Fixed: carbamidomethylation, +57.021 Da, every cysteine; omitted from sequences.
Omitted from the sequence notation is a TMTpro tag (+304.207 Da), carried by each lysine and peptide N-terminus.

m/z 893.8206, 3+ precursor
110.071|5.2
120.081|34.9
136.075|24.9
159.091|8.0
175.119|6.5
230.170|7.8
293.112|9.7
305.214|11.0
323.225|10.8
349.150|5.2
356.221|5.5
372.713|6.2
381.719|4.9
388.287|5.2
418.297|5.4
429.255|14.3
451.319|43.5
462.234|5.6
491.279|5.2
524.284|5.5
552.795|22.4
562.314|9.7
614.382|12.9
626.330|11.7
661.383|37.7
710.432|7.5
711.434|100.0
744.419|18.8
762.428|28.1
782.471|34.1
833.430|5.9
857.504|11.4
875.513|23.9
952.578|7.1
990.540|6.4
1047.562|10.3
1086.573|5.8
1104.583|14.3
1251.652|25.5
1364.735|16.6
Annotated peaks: y3 at 711.434, y1 at 451.319, b4 at 661.383, immonium F at 120.081, y4 at 782.471, b5 at 762.428, b10 at 1251.652, immonium Y at 136.075, b6 at 875.513, b5-H2O at 744.419, b11 at 1364.735, b9 at 1104.583, y2 at 614.382, b6-H2O at 857.504, tag ion at 305.214, b8 at 1047.562, b3 at 562.314, int(YE) at 293.112, y6 at 952.578, b7 at 990.540, b9-H2O at 1086.573, y3++ at 356.221, b2 at 491.279
Peptide call: ADAVTLDGGFIYEAGLAPYK 99%
PTMs: only the fixed ones
Calculated mass: 2678.4453 Da
Precursor mass error: -2.0 ppm
Cleavages seen: 15 of 19
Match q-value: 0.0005
Source protein: Lactotransferrin (LTF, P02788)
Position in protein: 73-92
Residues the ladder does not order: A1-D2, Y12-A14, G15-L16

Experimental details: Sample from Homo sapiens. Proteolysis was carried out with trypsin. The fragmentation method was HCD, and the measurements were made on Orbitrap Exploris 480.